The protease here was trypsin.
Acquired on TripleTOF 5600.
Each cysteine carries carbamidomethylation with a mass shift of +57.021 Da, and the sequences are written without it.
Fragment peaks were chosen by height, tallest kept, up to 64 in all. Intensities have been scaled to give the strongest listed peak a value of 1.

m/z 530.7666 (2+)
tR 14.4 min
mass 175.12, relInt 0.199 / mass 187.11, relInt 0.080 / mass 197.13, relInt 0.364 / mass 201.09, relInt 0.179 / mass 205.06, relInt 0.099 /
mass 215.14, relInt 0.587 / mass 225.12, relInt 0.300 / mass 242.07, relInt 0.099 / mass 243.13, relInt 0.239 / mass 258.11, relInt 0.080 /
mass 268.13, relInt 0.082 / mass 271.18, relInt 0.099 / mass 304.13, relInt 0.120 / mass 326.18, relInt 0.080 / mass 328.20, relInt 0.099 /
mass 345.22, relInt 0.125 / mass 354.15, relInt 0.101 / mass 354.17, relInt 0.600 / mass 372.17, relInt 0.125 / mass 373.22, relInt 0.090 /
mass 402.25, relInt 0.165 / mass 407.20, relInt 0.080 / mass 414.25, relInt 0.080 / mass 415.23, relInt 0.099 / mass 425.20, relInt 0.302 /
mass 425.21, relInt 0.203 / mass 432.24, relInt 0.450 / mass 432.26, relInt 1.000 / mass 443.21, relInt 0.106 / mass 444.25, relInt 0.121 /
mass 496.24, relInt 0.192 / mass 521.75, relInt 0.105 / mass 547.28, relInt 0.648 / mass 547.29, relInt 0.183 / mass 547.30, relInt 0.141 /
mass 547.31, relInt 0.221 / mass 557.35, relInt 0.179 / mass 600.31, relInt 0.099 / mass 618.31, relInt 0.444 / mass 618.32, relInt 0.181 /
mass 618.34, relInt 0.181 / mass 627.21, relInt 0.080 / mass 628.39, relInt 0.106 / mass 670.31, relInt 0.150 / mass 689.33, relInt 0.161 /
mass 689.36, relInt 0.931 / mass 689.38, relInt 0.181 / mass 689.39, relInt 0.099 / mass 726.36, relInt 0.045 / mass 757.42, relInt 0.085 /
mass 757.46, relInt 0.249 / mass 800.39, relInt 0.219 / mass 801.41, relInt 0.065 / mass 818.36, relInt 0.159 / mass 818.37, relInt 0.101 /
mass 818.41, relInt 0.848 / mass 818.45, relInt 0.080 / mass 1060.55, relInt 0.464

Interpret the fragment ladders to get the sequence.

The precursor sits at m/z 530.7666 with charge 2+, so the neutral mass is 1059.519 Da.

From the C-terminus, the y series, with water plus one proton (19.018) as its origin:
y1 175.12: +156.10 = R
y3 345.22: +170.10 = a mass that would fit A + V, or G + L/I
y4 432.26: +87.04 = S
y5 547.28: +115.02 = D
y6 618.32: +71.04 = A
y7 689.36: +71.04 = A
y8 818.41: +129.05 = E
From: last y ion; to: whole peptide (MH+); difference: 242.12 = a mass that would fit E + L/I, or N + Q

Start at 1.007 (a proton) and follow the b series from the N-terminus:
b2 243.13: +242.12 = a mass that would fit E + L/I, or K + N
b3 372.17: +129.04 = E
b4 443.21: +71.04 = A

From these steps alone: {242.12}EAADS{170.10}R.

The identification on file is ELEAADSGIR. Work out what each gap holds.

Gap 242.12 -> EL (242.127)
Gap 170.10 -> GI (170.106)
The whole peptide comes to 1059.520 Da, against 1059.519 measured.

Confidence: very high
Ions assigned:
y4 432.26
y7 689.36
y8 818.41
y5 547.28
b3-18 354.17
a2 215.14
b4-18 425.20
b2-18 225.12
b2 243.13
y8-18 800.39
y1 175.12
b5-18 496.24
y6 618.32
int. EA 201.09
y3 345.22
b3 372.17
b4 443.21
parent-18(2+) 521.75
y2-17 271.18
y3-17 328.20
y4-17 415.23
y6-18 600.31
int. AAD 258.11
y4-18 414.25